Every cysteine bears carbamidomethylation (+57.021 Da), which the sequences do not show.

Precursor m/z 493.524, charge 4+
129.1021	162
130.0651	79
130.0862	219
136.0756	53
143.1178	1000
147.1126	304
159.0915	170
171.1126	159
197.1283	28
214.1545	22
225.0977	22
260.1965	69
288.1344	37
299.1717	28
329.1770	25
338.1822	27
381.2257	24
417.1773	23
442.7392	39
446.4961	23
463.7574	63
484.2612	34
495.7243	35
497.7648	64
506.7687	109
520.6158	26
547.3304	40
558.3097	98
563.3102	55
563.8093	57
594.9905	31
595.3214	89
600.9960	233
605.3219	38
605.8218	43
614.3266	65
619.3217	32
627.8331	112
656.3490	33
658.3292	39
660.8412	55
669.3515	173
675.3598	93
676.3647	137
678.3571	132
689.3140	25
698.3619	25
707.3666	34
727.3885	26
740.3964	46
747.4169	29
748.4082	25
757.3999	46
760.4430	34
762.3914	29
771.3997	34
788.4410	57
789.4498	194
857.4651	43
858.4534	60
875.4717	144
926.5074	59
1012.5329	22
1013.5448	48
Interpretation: GLQIRYNISHLETWIK (confidence 99%)
Modifications: none
Share of listed intensity explained: 58%
Bond coverage: 9 of 15
Protein match: Unconventional myosin-Va isoform X1 (LOC113499869, A0A7E5W6V9)
Precursor neutral mass: 1970.067 Da
Order not fixed by the main ion series: G1-L2, R5-I8, E12-W14
Matched peaks: 129.10 = y1-H2O | 130.09 = y1-NH3 | 136.08 = imm(Y) | 143.12 = a2 | 147.11 = y1 | 159.09 = imm(W) | 171.11 = b2 | 225.10 = internal-SH | 260.20 = y2 | 288.13 = internal-TW | 299.17 = b3 | 338.18 = internal-ISH | 417.18 = internal-ETW | 463.76 = y7^2 | 520.62 = y12^3 | 558.31 = y13^3 | 601.00 = y14^3 | 676.36 = y5 | 789.45 = y6 | 926.51 = y7 | 1013.54 = y8

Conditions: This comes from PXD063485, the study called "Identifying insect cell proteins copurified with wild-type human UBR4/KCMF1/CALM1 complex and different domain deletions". The origin of the sample is Trichoplusia ni. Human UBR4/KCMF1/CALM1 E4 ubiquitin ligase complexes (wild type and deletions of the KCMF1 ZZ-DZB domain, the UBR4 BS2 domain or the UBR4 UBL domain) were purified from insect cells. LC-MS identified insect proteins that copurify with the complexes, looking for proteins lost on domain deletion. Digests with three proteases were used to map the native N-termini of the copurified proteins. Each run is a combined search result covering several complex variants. Recorded for this sample: strain: High Five cells; material: purified recombinant human UBR4/KCMF1/CALM1 complex with copurified insect proteins; extract: HisTrap affinity and size-exclusion purification. Digestion: trypsin. Spectra were recorded on Orbitrap Exploris 480 using HCD fragmentation.